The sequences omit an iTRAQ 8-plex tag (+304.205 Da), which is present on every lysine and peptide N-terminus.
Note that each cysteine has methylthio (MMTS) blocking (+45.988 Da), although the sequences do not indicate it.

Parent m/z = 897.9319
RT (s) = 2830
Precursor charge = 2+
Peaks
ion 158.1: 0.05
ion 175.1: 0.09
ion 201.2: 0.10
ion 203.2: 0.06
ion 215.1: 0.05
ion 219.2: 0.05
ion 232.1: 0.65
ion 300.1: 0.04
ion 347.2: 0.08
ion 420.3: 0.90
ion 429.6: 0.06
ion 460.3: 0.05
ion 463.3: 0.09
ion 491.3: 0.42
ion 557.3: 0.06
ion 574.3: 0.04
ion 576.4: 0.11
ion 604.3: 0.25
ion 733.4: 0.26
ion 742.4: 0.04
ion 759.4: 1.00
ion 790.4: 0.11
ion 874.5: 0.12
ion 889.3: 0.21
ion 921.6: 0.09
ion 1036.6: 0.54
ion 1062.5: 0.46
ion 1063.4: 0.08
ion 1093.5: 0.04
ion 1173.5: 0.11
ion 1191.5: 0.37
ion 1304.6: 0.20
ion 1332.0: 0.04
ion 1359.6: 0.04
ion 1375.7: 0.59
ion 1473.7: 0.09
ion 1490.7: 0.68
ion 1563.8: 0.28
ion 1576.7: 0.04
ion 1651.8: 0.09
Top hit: DAIEGMN[+0.9840]GQNLDGR
Confidence in the match: near certain, 99%
Modifications: deamidation on N7
Molecular formula: C65[13C]7H119N22[15N]O28S
Calculated monoisotopic mass: 1793.8521 Da
Explained intensity: 83%
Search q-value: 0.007
Stretches of unproven order: none
Labelled peaks: y1-NH3 158.1 | y1 175.1 | y2-NH3 215.1 | y2 232.1 | y3 347.2 | b1 420.3 | y4 460.3 | a2 463.3 | b2 491.3 | y5-NH3 557.3 | y5 574.3 | a3 576.4 | b3 604.3 | b4 733.4 | y7-NH3 742.4 | y7 759.4 | b5 790.4 | y8 874.5 | b6 921.6 | b7 1036.6 | y10 1062.5 | y10 M+1 1063.4 | b8 1093.5 | y11-H2O 1173.5 | y11 1191.5 | y12 1304.6 | y13 1375.7 | b12 1563.8

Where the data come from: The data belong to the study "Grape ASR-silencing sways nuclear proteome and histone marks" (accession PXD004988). The sample derives from Vitis vinifera. Sample details: strain: 41B embryogenic cell line; material: nuclei of embryogenic suspension cells; medium: half-strength MS medium with glycerol, maltose and naphthoxyacetic acid; extract: NaCl fraction (nucleosolic proteins); itraq mix: wild type (4 channels) and VvMSA-RNAi (4 channels). Protease: trypsin. The peptides were measured on LTQ Orbitrap Velos. Expect fragment mass errors of up to 0.5 m/z.